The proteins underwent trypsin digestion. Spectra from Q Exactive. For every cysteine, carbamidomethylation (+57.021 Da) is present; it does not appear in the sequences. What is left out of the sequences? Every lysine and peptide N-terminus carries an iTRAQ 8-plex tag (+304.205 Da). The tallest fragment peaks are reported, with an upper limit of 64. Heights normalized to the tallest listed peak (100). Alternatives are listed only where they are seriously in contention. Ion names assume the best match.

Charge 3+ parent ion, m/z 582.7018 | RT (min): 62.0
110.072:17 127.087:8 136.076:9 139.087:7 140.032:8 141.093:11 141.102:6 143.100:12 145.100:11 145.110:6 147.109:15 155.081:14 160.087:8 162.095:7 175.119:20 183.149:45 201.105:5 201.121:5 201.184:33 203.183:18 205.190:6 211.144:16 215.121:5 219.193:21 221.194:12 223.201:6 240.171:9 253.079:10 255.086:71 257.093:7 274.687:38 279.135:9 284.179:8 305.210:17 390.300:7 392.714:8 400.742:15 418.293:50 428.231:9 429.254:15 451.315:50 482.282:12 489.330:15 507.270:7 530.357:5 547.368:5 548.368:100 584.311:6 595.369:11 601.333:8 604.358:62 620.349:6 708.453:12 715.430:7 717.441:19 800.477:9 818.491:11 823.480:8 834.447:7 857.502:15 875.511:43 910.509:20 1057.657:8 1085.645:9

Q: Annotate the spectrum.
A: 127.09 is internal GP-CO, 155.08 is internal GP, 183.15 is internal PI-CO, 211.14 is internal PI, 274.69 is y2 2+, 305.21 is cleaved tag, 390.30 is a1, 418.29 is b1, 451.32 is y1, 489.33 is b2, 530.36 is y2-H2O, 548.37 is y2, 604.36 is b3, 717.44 is b4, 800.48 is b5-H2O, 818.49 is b5, 857.50 is b6-H2O, 875.51 is b6, 1057.66 is a8, 1085.65 is b8

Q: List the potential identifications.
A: LADLTGPIIPK
Conf.: very high

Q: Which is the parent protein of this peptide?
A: Tropomodulin-1 (TMOD1, P28289), residues 344 to 354.

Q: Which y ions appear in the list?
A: y1 and y2.